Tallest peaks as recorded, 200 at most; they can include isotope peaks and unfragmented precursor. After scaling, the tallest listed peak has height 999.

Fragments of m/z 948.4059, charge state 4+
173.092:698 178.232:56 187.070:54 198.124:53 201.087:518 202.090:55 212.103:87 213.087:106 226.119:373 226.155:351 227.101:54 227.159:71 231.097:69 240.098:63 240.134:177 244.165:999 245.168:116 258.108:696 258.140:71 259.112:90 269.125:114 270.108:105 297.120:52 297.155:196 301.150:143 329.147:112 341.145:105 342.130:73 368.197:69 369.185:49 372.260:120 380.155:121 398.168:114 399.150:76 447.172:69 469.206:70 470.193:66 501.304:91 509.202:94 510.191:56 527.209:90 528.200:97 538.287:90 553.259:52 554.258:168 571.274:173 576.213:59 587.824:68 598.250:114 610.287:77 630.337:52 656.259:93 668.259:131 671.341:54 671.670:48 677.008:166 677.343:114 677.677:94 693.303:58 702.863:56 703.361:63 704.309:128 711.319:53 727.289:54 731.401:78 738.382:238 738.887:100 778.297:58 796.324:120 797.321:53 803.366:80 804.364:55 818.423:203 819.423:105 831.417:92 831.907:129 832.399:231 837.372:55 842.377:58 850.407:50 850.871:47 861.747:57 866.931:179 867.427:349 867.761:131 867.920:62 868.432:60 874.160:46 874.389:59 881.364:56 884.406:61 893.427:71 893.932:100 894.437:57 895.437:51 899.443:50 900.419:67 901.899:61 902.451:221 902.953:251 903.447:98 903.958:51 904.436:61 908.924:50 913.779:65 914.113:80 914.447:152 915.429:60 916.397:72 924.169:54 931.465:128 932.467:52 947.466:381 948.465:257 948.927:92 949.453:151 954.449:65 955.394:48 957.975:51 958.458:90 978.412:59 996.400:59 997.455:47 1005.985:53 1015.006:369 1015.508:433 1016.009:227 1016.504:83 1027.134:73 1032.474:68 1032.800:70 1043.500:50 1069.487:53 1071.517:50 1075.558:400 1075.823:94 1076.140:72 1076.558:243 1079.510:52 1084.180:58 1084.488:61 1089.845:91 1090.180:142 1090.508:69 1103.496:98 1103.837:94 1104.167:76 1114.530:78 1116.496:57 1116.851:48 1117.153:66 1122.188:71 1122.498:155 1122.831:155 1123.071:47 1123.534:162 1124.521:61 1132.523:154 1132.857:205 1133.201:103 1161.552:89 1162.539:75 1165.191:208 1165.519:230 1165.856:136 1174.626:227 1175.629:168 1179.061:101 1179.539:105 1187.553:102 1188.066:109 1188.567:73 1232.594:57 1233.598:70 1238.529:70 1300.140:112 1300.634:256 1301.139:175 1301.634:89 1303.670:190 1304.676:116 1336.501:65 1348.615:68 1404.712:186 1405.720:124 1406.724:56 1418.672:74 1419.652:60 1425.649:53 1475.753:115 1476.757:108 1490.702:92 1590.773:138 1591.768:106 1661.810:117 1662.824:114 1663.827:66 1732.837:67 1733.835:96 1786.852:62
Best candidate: AEGAGT[Phospho]EEEGT[Phospho]PKESEPQAAADATEVKESTEEKPK
Confidence: 0.85
Alternative assignments: AEGAGTEEEGT[Phospho]PKES[Phospho]EPQAAADATEVKESTEEKPK (confidence 0.10)
These differ only in where the modification sits.
PTMs: phosphorylation on T6 and phosphorylation on T11; Formula: C149H242N40O71P2; Precursor mass error: -2.3 ppm; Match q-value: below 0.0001; From protein: Brain acid soluble protein 1 (Basp1, Q91XV3); Taxon: Mus musculus; Order taken from the database: A1-E2, G5-E7, E8-T11, P12-K13, E14-S15, P17-Q18, K27-E28, P34-K35
Fragment ions for the first candidate:
| m/z | ion |
|---|---|
| 173.09 | a2 |
| 187.07 | EG internal |
| 198.12 | PQ-28 internal |
| 201.09 | b2 |
| 202.09 | b2 isotope |
| 213.09 | TE-18 internal |
| 226.12 | PQ internal |
| 226.16 | y2-18 |
| 227.10 | EP internal |
| 227.16 | y2-18 isotope |
| 231.10 | TE internal |
| 240.10 | b3-18 |
| 244.17 | y2 |
| 245.17 | y2 isotope |
| 258.11 | b3 |
| 259.11 | b3 isotope |
| 297.16 | PQA internal |
| 301.15 | a4 |
| 329.15 | b4 |
| 372.26 | y3 |
| 447.17 | ESTE internal |
| 469.21 | b6-98 |
| 501.30 | y4 |
| 538.29 | y9^2+ |
| 554.26 | PQAAAD internal |
| 571.27 | PKESE internal |
| 587.82 | y10^2+ |
| 598.25 | b7-98 |
| 630.34 | y5 |
| 677.01 | y19^3+ |
| 677.34 | y19^3+ isotope |
| 677.68 | y19^3+ 2nd isotope |
| 702.86 | y12^2+ |
| 703.36 | y12^2+ isotope |
| 727.29 | b8-98 |
| 731.40 | y6 |
| 738.38 | y13^2+ |
| 738.89 | y13^2+ isotope |
| 818.42 | y7 |
| 819.42 | y7 isotope |
| 831.42 | y15^2+ |
| 866.93 | y16^2+ |
| 867.43 | y16^2+ isotope |
| 893.93 | y17-17^2+ |
| 894.44 | y17-17^2+ isotope |
| 902.45 | y17^2+ |
| 902.95 | y17^2+ isotope |
| 903.45 | y17^2+ 2nd isotope |
| 957.98 | y18-17^2+ |
| 1005.99 | y19-18^2+ |
| 1015.01 | y19^2+ |
| 1015.51 | y19^2+ isotope |
| 1016.01 | y19^2+ 2nd isotope |
| 1016.50 | y19^2+ 3rd isotope |
| 1032.47 | y28^3+ |
| 1032.80 | y28^3+ isotope |
| 1075.56 | y9 |
| 1076.56 | y9 isotope |
| 1079.51 | y20^2+ |
| 1114.53 | y21-17^2+ |
| 1174.63 | y10 |
| 1175.63 | y10 isotope |
| 1179.06 | y22-17^2+ |
| 1187.55 | y22^2+ |
| 1300.14 | y24^2+ |
| 1300.63 | y24^2+ isotope |
| 1301.14 | y24^2+ 2nd isotope |
| 1301.63 | y24^2+ 3rd isotope |
| 1303.67 | y11 |
| 1304.68 | y11 isotope |
| 1404.71 | y12 |
| 1405.72 | y12 isotope |
| 1406.72 | y12 2nd isotope |
| 1475.75 | y13 |
| 1476.76 | y13 isotope |
| 1590.77 | y14 |
| 1591.77 | y14 isotope |
| 1661.81 | y15 |
| 1662.82 | y15 isotope |
| 1663.83 | y15 2nd isotope |
| 1732.84 | y16 |
| 1733.84 | y16 isotope |
| 1786.85 | y17-17 |

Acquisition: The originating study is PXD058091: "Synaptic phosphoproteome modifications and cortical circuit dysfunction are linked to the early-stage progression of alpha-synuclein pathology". Source organism: Mus musculus. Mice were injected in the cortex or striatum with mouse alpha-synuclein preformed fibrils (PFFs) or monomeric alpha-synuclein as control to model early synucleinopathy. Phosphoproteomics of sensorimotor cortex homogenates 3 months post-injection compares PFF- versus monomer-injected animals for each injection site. Cleaved with trypsin. Run on Orbitrap Fusion Lumos, fragmented with HCD.